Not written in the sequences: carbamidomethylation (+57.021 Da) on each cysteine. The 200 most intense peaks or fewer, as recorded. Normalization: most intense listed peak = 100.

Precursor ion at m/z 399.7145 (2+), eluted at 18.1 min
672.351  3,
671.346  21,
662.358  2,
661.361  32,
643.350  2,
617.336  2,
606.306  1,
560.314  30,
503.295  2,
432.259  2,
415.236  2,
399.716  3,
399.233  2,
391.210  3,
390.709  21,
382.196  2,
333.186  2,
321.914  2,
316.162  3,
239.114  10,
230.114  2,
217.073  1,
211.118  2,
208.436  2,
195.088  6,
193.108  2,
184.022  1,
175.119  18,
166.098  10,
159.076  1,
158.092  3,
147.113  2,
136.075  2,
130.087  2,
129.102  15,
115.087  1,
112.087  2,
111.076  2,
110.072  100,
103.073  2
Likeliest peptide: HTGAVSAR (prob. 0.99)
Mods: none; Molecular formula: C32H55N13O11; Calculated mass: 797.4144 Da; Precursor mass error: +0.1 ppm; Intensity explained: 74%; Bond coverage: 6 of 7; Protein: Cold shock domain-containing protein E1 (CSDE1, O75534); Protein's organism: Homo sapiens; Measured neutral mass: 797.414 Da; Residues whose order the peaks leave open: S6-A7
Peak labels:
ion	m/z
imm(H)	110.072
imm(H) 13C	111.076
imm(R-NH3)	112.087
y1-NH3	158.092
int. TG	159.076
y1	175.119
a2	211.118
int. TGA	230.114
b2	239.114
y3-NH3	316.162
y3	333.186
prec-H2O++	390.709
prec-H2O++ 13C	391.210
prec++	399.716
y4	432.259
y5	503.295
y6	560.314
y7-H2O	643.350
y7	661.361

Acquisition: Organism(s): Homo sapiens. Sample details: run type: fraction series; material: kidney cortex biopsy, pooled; fraction: gel slice 08. The proteins were cleaved with trypsin. MS instrument: Q Exactive HF.